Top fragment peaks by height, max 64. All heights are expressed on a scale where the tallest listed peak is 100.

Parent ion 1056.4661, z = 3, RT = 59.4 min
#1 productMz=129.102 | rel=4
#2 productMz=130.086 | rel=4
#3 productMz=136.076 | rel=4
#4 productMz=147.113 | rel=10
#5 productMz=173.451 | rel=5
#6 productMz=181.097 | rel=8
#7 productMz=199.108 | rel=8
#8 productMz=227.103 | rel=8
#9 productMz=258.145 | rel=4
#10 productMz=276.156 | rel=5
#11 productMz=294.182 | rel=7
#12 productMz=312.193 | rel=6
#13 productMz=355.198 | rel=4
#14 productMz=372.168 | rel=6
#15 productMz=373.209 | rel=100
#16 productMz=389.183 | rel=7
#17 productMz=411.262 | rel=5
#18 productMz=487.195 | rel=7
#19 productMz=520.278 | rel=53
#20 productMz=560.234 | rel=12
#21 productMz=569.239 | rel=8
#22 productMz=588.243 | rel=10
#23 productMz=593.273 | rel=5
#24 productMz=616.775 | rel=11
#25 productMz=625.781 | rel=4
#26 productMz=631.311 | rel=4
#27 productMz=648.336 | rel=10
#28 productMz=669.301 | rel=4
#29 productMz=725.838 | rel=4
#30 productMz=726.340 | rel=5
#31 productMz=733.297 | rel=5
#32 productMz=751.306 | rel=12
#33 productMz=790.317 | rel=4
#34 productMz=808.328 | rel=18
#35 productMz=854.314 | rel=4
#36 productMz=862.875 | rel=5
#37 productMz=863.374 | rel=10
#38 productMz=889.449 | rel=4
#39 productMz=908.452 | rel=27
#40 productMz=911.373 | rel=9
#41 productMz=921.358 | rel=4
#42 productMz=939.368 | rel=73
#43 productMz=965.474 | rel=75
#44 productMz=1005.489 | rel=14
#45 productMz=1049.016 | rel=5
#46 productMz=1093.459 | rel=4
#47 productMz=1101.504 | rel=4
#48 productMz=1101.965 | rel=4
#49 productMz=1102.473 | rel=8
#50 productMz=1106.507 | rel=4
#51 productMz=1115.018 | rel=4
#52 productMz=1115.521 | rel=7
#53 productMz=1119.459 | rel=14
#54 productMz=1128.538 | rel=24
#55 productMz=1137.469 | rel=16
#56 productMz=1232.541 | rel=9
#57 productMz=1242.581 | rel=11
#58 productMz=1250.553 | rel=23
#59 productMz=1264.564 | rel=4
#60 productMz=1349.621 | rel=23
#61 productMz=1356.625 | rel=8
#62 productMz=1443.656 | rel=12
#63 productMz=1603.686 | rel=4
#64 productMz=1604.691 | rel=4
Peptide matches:
- AYHDTYGMPTIVTNC[+57.0215]SNNYGPYQFPEK: 50%
- AYHDTYGMPTLVTNC[+57.0215]SNNYGPYQFPEK: 50%
I/L variants: identical fragment masses.
Neutral mass: 3166.376 Da
Peak identities for the first candidate:
  129.102 y1-18
  130.086 y1-17
  136.076 imm Y
  147.113 y1
  181.097 internal PT-18
  199.108 internal PT
  227.103 internal PE
  258.145 y2-18
  276.156 y2
  294.182 internal PTI-18
  312.193 internal PTI
  355.198 y3-18
  372.168 b3
  373.209 y3
  389.183 internal PYQ
  411.262 internal PTIV
  487.195 b4
  520.278 y4
  560.234 b10-18^2
  569.239 b10^2
  588.243 b5
  616.775 b11-18^2
  625.781 b11^2
  631.311 y5-17
  648.336 y5
  725.838 b13^2
  726.340 b13^2 iso1
  733.297 b6-18
  751.306 b6
  790.317 b7-18
  808.328 b7
  862.875 b15^2
  908.452 y7
  911.373 a8
  921.358 b8-18
  939.368 b8
  965.474 y8
  1093.459 b19-17^2
  1101.965 b19^2
  1102.473 b19^2 iso1
  1106.507 y19-17^2
  1115.018 y19^2
  1115.521 y19^2 iso1
  1119.459 b10-18
  1128.538 y9
  1137.469 b10
  1232.541 b11-18
  1242.581 y10
  1250.553 b11
  1349.621 b12
  1356.625 y11
  1443.656 y12
  1603.686 y13
  1604.691 y13 iso1

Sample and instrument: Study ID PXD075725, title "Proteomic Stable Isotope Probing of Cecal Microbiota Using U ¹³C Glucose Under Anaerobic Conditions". Recorded for this sample: organism: mouse cecal microbiota; treatment: 100% U-13C glucose labelling; medium: deoxygenated M9 medium with 0.3 g/L sodium thioglycolate; setting: anaerobic incubation. Protease: trypsin. Fragmentation: HCD; instrument: Orbitrap Fusion Lumos.